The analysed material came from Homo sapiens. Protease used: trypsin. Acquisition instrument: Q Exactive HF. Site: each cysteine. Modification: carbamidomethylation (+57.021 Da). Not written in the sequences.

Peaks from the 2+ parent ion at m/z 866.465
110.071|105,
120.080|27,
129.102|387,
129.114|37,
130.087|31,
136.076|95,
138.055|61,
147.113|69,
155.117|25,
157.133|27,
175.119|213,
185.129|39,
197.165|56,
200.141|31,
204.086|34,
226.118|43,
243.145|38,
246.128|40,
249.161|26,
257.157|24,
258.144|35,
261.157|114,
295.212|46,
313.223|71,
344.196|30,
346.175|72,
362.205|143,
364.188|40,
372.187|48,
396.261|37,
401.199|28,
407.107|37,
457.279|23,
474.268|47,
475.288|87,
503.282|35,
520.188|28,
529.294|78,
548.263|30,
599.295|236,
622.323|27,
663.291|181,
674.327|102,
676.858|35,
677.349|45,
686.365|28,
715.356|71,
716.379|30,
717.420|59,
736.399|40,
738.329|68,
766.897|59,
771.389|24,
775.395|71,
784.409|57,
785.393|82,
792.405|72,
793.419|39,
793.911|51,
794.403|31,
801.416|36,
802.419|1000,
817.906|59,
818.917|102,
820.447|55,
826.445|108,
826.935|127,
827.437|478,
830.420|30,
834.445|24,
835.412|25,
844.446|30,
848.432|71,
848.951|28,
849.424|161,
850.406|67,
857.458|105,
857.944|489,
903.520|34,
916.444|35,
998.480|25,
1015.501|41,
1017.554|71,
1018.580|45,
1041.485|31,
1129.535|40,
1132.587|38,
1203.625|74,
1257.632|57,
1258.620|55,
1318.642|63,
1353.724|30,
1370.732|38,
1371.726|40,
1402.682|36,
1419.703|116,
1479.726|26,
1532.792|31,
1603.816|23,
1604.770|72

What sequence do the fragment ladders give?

The neutral mass is 1730.915 Da for the 2+ precursor at m/z 866.465.

y series from the C-terminal end, starting value H2O + H+ (19.018):
y1 147.113: +128.095 = K
y2 261.157: +114.044 = N
y3 362.205: +101.048 = T
y4 475.288: +113.083 = L/I
y6 717.420: +242.132 = possibly E + L/I, or K + N
y8 903.520: +186.100 = possibly S + V
y9 1017.554: +114.034 = N
y10 1132.587: +115.033 = D
y11 1203.625: +71.038 = A
y12 1318.642: +115.017 = D
y13 1419.703: +101.061 = T
y14 1532.792: +113.089 = L/I
y15 1603.816: +71.024 = A
From the last y ion to the intact peptide (MH+): 128.11 = K

b series, reading in from the N-terminus, initial value a proton (1.007):
b2 200.141: +199.134 = possibly A + K
b3 313.223: +113.082 = L/I
b5 529.294: +216.071 = possibly D + T, or E + S
b ion 715.356: +186.062 = possibly W, or A + D, or E + G
b ion 916.444: +201.088 = possibly N + S
b ion 1015.501: +99.057 = V
b ion 1129.535: +114.034 = N
b ion 1257.632: +128.097 = K
b ion 1370.732: +113.100 = L/I
Final b -> MH+ less water: 343.18 = an open gap

From b 916.444, y 903.520 and the neutral mass: 87.03 = S

Match: KALTDADNSVNKLTNK, calculated mass 1730.916 Da. Note that the steps do not separate L from I.

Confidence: 99%
Fragment annotation:
129.102: y1-H2O
130.087: y1-NH3
147.113: y1
157.133: AL-CO internal
185.129: AL internal
200.141: b2
243.145: y2-H2O
261.157: y2
295.212: b3-H2O
313.223: b3
344.196: y3-H2O
362.205: y3
396.261: b4-H2O
401.199: ALTD internal
457.279: y4-H2O
475.288: y4
529.294: b5
676.858: b13-H2O++
677.349: b13-NH3++
715.356: b7
717.420: y6
736.399: b14++
766.897: y14++
784.409: b15-H2O++
793.419: b15++
793.911: y15-NH3++
802.419: y15++
857.458: precursor-H2O++
857.944: precursor-NH3++
903.520: y8
916.444: b9
998.480: b10-NH3
1015.501: b10
1017.554: y9
1129.535: b11
1132.587: y10
1203.625: y11
1257.632: b12
1318.642: y12
1353.724: b13-NH3
1370.732: b13
1371.726: b13 iso1
1402.682: y13-NH3
1419.703: y13
1532.792: y14
1603.816: y15